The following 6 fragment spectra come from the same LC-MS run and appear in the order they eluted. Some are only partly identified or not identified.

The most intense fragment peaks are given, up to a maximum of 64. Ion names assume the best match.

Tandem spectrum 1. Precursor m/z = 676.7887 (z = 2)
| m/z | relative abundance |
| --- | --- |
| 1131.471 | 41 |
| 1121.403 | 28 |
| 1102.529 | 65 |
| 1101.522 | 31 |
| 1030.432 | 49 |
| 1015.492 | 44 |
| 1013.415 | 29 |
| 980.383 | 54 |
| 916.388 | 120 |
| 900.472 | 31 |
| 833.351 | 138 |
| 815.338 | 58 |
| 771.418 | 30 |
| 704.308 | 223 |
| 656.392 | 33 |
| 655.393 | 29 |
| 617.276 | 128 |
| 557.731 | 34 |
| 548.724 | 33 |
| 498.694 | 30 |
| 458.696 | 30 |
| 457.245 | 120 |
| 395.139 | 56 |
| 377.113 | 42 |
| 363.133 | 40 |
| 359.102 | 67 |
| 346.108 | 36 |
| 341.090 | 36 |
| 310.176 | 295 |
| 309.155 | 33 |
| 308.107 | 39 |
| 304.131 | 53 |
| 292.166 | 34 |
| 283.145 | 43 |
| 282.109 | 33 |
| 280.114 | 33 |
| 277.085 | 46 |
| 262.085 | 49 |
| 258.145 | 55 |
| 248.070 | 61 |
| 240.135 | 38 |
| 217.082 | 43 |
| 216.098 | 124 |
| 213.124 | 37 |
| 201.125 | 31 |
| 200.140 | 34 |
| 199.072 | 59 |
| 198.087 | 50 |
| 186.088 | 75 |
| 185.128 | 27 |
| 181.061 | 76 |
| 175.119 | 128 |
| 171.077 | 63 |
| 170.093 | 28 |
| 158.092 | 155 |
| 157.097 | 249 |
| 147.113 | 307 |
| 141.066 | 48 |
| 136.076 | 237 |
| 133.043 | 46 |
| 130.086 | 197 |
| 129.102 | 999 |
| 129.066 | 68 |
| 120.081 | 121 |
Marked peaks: F immonium = 120.081, a2 = 129.102, y1-NH3 = 130.086, C(cam) immonium = 133.043, Y immonium = 136.076, y1 = 147.113, b2 = 157.097, internal-TN-H2O = 198.087, internal-ES-H2O = 199.072, internal-VT = 201.125, internal-TN = 216.098, internal-ES = 217.082, b3-H2O = 240.135, internal-SC[+57.0215] = 248.070, b3 = 258.145, internal-NM[+15.9949] = 262.085, internal-M[+15.9949]E = 277.085, internal-C[+57.0215]F-CO = 280.114, y2-H2O = 292.166, internal-C[+57.0215]F = 308.107, y2 = 310.176, internal-ESC[+57.0215]-H2O = 359.102, internal-TNM[+15.9949] = 363.133, internal-ESC[+57.0215] = 377.113, internal-SC[+57.0215]F = 395.139, y3 = 457.245, y4 = 617.276, y5 = 704.308, y6-H2O = 815.338, y6 = 833.351, y7-CH4SO = 916.388, y7 = 980.383, y8-CH4SO = 1030.432, y9-CH4SO = 1131.471
Assignment: GVTNM[+15.9949]ESC[+57.0215]FYK picked at isotope +1, secure, 99%
Share of listed intensity explained: 75%; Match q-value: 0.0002; From protein: Surface antigen, putative (TDE_2735, Q73J41)

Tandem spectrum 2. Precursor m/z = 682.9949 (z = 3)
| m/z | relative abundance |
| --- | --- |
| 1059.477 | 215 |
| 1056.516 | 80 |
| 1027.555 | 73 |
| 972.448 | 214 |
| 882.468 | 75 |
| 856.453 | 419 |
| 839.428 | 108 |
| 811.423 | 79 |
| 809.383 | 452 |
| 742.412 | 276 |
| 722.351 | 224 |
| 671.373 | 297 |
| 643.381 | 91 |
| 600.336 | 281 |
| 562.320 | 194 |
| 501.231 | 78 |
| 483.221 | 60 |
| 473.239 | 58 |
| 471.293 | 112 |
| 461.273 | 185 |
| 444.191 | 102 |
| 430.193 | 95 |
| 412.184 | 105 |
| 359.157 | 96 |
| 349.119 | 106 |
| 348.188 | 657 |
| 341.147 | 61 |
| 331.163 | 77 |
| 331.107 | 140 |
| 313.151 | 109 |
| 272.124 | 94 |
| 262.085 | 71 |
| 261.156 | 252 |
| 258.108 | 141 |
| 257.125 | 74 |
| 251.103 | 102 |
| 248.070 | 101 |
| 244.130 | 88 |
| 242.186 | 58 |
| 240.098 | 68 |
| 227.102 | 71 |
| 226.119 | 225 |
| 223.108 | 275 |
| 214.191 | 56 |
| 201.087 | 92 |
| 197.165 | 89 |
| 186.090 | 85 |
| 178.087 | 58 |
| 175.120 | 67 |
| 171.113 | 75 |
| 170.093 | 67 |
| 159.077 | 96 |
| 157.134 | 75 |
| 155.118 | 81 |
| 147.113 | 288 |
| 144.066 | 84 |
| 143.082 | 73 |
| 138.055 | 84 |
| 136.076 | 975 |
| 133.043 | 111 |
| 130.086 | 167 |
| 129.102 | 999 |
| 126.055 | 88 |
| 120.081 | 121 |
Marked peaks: y1-H2O = 129.102, y1-NH3 = 130.086, C(cam) immonium = 133.043, Y immonium = 136.076, internal-AA = 143.082, y1 = 147.113, internal-SA = 159.077, internal-AN = 186.090, internal-AE = 201.087, a2 = 214.191, internal-SY-CO = 223.108, b2 = 242.186, y2-NH3 = 244.130, internal-SC[+57.0215] = 248.070, internal-SY = 251.103, internal-AAN = 257.125, y2 = 261.156, internal-C[+57.0215]T = 262.085, internal-AAE = 272.124, internal-SC[+57.0215]T-H2O = 331.107, y3-NH3 = 331.163, y3 = 348.188, internal-SC[+57.0215]T = 349.119, internal-SAAE = 359.157, y4 = 461.273, b5 = 471.293, y5 = 562.320, b6 = 600.336, a7 = 643.381, b7 = 671.373, y6 = 722.351, b8 = 742.412, y7 = 809.383, b9-NH3 = 839.428, b9 = 856.453, y8 = 972.448, b11-H2O = 1056.516, y9 = 1059.477
Assignment: KISAAEAANMSYSC[+57.0215]TISNK picked at isotope +1, secure, 99%
Share of listed intensity explained: 78%; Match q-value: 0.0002; From protein: Protease complex-associated polypeptide (prcA, F7ITJ4)

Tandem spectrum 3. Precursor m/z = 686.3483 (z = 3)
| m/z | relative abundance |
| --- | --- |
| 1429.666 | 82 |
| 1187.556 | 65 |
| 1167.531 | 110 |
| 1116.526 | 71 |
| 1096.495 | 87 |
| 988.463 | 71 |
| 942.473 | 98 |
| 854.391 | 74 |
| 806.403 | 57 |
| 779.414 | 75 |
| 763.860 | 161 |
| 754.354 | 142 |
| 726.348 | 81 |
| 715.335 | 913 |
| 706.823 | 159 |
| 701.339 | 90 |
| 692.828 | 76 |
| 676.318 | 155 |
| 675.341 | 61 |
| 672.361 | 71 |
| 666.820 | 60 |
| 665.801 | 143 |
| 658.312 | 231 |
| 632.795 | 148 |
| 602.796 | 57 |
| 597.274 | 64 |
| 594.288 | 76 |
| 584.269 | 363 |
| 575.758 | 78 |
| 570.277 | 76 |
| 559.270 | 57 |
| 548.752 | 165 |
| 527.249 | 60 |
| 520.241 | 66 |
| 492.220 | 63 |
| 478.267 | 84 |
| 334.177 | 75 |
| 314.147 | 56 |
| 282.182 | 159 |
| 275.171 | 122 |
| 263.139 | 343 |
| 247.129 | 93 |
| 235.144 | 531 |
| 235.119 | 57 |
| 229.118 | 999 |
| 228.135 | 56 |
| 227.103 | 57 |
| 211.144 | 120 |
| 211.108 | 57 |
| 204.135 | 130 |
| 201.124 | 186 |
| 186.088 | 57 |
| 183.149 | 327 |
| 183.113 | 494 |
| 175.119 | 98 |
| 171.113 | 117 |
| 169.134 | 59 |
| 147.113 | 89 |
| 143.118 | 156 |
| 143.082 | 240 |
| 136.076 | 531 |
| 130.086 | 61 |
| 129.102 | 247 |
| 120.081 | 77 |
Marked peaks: Y immonium = 136.076, internal-AV-CO = 143.118, internal-AV = 171.113, internal-PI-CO = 183.149, internal-PI = 211.144, internal-PE = 227.103, y2-H2O = 229.118, internal-HP = 235.119, a2 = 235.144, y2 = 247.129, b2 = 263.139, internal-PIA = 282.182, internal-AQN = 314.147, b3 = 334.177, b11^2 = 594.288, b12^2 = 658.312, internal-PHQAQN = 676.318, b13-NH3^2 = 706.823, b13^2 = 715.335, b7 = 754.354, b14^2 = 763.860, b9 = 988.463, b10 = 1116.526, b11 = 1187.556, b13 = 1429.666
Assignment: VYAGPEHPHQAQNPIAVEV picked at isotope +1, secure, 99%
Share of listed intensity explained: 57%; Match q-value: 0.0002; From protein: Large ribosomal subunit protein uL13 (rplM, Q73PE7)

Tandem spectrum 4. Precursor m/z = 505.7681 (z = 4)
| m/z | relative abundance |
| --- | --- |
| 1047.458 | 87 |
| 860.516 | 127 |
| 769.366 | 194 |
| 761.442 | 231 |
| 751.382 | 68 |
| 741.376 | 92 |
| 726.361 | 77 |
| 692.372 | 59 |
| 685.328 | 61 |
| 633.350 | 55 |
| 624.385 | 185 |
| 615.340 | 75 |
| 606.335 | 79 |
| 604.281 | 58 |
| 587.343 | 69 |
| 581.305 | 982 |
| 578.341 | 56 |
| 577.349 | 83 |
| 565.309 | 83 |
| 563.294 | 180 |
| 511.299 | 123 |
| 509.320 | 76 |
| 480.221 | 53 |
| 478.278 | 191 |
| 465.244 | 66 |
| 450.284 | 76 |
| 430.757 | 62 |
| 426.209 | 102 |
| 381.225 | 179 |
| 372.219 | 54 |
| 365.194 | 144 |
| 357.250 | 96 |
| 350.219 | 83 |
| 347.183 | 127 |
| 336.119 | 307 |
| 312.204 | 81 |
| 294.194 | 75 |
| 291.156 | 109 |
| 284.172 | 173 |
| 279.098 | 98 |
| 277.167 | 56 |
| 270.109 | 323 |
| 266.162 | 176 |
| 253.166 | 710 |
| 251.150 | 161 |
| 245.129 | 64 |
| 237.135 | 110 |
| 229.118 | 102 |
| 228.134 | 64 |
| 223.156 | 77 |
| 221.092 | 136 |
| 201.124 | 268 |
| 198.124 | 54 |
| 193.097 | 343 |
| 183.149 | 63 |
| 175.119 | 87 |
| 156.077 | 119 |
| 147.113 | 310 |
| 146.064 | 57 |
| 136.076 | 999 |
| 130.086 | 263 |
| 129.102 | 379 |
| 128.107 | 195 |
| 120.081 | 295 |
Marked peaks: a1 = 128.107, y1-H2O = 129.102, y1-NH3 = 130.086, Y immonium = 136.076, y1 = 147.113, internal-GY-CO = 193.097, internal-DI-CO = 201.124, internal-GY = 221.092, internal-HL-CO = 223.156, internal-LN = 228.134, internal-DI = 229.118, internal-VH = 237.135, internal-HL = 251.150, y2-H2O = 266.162, internal-PGD = 270.109, internal-YD = 279.098, y2 = 284.172, b5^2 = 291.156, b2-H2O = 294.194, b2 = 312.204, internal-GYD = 336.119, internal-IVH = 350.219, internal-HLN = 365.194, y6^2 = 381.225, internal-RPGD = 426.209, y7^2 = 430.757, internal-DIVH = 465.244, internal-HLNL = 478.278, y4 = 511.299, b5-H2O = 563.294, b5 = 581.305, y5 = 624.385, a7 = 741.376, y6 = 761.442, b7 = 769.366, y7 = 860.516, b9 = 1047.458
Assignment: [+42.0106]-LRPGDMGYDIVHLNLHK, favoured, 80% / something else, outside chance, 20%

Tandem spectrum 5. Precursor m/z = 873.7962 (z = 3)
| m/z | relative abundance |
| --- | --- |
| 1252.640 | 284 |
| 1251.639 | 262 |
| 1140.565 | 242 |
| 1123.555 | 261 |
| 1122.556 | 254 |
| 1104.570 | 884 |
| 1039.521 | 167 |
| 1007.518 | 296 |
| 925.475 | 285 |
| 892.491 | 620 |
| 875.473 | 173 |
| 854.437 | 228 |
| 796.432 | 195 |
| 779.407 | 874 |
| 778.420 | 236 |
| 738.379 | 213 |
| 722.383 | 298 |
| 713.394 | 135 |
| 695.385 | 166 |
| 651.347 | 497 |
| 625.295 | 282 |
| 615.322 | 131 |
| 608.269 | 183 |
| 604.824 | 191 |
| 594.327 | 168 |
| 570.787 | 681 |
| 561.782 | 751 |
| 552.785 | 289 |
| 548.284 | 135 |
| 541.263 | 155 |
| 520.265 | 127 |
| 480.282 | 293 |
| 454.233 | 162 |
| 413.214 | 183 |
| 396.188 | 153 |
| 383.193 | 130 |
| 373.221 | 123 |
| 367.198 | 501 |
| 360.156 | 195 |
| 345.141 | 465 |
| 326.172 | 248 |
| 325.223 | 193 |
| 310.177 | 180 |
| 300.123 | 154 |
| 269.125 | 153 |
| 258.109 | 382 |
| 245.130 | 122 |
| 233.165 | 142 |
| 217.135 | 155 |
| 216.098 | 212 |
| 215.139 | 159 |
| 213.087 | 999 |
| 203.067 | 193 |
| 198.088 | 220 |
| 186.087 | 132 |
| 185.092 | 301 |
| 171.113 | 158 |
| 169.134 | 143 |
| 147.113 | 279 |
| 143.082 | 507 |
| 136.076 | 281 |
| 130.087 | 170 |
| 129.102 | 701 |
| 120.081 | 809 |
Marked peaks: F immonium = 120.081, y1-H2O = 129.102, y1-NH3 = 130.087, Y immonium = 136.076, b2 = 143.082, y1 = 147.113, internal-LG = 171.113, internal-SP = 185.092, internal-GQ = 186.087, internal-NT-H2O = 198.088, internal-DS = 203.067, internal-PD = 213.087, internal-TL = 215.139, internal-NT = 216.098, internal-FP-CO = 217.135, internal-FP = 245.130, b3 = 258.109, y2 = 310.177, internal-PVK = 325.223, internal-PDL = 326.172, b4 = 345.141, internal-FPD = 360.156, y3 = 367.198, internal-PDLG = 383.193, b10-H2O^2 = 454.233, y4 = 480.282, b11^2 = 520.265, b6 = 541.263, y11^2 = 552.785, b12-H2O^2 = 561.782, b12^2 = 570.787, y5 = 594.327, y6 = 651.347, y7 = 722.383, y8 = 779.407, b9 = 854.437, y9 = 892.491, b10 = 925.475, y10 = 1007.518, b11 = 1039.521, y11 = 1104.570, b12-H2O = 1122.556, b12-H2O iso1 = 1123.555, b12 = 1140.565, y12 = 1251.639, y12 iso1 = 1252.640
Assignment: AADSPVKGQANTLIFPDLGAGNIGYK picked at isotope +2, secure, 99%
Share of listed intensity explained: 84%; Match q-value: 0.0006; From protein: Phosphate acetyltransferase (pta, Q73RP3)

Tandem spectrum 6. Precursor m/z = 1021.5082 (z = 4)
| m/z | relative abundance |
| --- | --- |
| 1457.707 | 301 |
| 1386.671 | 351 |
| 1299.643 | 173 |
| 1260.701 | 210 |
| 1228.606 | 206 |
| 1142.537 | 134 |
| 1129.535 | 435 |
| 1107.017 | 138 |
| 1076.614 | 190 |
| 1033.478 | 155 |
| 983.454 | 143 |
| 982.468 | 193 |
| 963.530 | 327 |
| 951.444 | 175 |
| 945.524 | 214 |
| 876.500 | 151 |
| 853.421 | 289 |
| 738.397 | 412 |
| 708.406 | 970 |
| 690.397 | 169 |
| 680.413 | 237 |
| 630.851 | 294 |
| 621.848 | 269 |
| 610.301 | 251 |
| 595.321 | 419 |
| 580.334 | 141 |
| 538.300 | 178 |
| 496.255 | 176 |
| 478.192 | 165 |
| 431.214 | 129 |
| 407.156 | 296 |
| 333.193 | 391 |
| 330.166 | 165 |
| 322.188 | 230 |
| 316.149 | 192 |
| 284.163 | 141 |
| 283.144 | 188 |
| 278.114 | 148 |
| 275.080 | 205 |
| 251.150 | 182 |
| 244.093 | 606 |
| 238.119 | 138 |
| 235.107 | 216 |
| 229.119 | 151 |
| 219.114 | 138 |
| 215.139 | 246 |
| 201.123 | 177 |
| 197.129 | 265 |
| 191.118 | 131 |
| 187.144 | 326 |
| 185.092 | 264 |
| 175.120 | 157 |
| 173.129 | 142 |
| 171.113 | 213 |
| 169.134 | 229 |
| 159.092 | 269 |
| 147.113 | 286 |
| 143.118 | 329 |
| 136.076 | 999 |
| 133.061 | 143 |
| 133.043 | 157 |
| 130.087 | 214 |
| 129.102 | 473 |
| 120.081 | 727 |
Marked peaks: F immonium = 120.081, y1-H2O = 129.102, y1-NH3 = 130.087, C(cam) immonium = 133.043, Y immonium = 136.076, a2 = 143.118, y1 = 147.113, W immonium = 159.092, b2 = 171.113, internal-SL-CO = 173.129, internal-LT-CO = 187.144, internal-AF-CO = 191.118, internal-LT-H2O = 197.129, internal-SL = 201.123, internal-LT = 215.139, internal-AF = 219.114, internal-ID = 229.119, internal-YA = 235.107, internal-DQ = 244.093, internal-HL = 251.150, internal-GC[+57.0215]G = 275.080, internal-NY = 278.114, internal-TID = 330.166, y2 = 333.193, internal-DQY = 407.156, internal-TTID = 431.214, internal-DQYA = 478.192, y3 = 496.255, b12-H2O^2 = 580.334, b6 = 595.321, y4 = 610.301, b13-H2O^2 = 630.851, a7 = 680.413, b7-H2O = 690.397, b7 = 708.406, y5 = 738.397, y6 = 853.421, b9 = 876.500, b10-H2O = 945.524, y17^2 = 951.444, b10 = 963.530, y7 = 982.468, b11 = 1076.614, y8 = 1129.535, y9 = 1228.606, b13-H2O = 1260.701, y10 = 1299.643, y11 = 1386.671, y12 = 1457.707
Assignment: GLTSVHLPASLTTIDQYAFYGC[+57.0215]GGLASAVFEDKNYWK picked at isotope +3, secure, 98%
Share of listed intensity explained: 84%; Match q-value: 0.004; From protein: Surface antigen BspA, putative (TDE_2258, Q73KG0)

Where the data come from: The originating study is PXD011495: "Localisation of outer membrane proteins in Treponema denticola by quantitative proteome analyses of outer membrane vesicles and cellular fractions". The biological source of the sample is Treponema denticola ATCC 35405. Sample details: strain: ATCC 35405. Digested with trypsin. The peptide ions were fragmented by HCD; the mass spectrometer was Q Exactive.